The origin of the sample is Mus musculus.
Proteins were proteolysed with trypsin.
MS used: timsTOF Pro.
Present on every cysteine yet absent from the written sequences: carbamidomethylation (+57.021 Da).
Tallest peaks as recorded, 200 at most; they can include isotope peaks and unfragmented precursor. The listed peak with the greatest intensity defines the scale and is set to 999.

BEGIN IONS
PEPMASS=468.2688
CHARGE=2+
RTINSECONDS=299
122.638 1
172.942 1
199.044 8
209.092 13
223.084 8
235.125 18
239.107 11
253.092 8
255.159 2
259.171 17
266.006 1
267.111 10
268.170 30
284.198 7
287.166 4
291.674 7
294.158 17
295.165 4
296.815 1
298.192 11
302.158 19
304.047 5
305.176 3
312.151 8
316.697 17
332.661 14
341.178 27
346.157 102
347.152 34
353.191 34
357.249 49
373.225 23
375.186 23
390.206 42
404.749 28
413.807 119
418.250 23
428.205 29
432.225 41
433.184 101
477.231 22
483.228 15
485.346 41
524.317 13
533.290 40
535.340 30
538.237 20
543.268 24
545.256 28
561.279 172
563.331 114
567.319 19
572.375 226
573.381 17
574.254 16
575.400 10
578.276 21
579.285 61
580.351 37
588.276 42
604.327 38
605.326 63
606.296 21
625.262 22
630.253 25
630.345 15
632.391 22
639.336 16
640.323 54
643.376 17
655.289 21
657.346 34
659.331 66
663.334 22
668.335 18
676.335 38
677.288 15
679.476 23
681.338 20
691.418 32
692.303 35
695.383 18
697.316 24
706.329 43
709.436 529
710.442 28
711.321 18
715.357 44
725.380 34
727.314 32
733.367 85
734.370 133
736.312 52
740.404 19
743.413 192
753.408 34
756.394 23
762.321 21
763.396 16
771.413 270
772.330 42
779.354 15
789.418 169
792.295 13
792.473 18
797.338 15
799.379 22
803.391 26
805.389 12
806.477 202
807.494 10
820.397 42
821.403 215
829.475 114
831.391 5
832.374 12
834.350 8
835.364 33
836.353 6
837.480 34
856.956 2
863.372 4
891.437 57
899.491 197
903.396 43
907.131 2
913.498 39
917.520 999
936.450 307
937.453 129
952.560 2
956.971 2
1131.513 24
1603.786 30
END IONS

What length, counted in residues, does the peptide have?
It contains 8 residues.

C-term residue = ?
K = lysine.

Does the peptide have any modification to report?
No.

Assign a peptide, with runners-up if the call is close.
EPHSKPIK
Reliability: 0.99

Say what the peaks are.
ion	m/z
y6	709.436
b7-H2O	771.413
y5	572.375
y7	806.477
b5-H2O	561.279
b7	789.418
b3-H2O	346.157
b4-H2O	433.184
b5	579.285
y3	357.249
y4	485.346
b6	676.335
internal HSK	353.191
y6-H2O	691.418
y6+i	710.442
y5+i	573.381
b2-H2O	209.092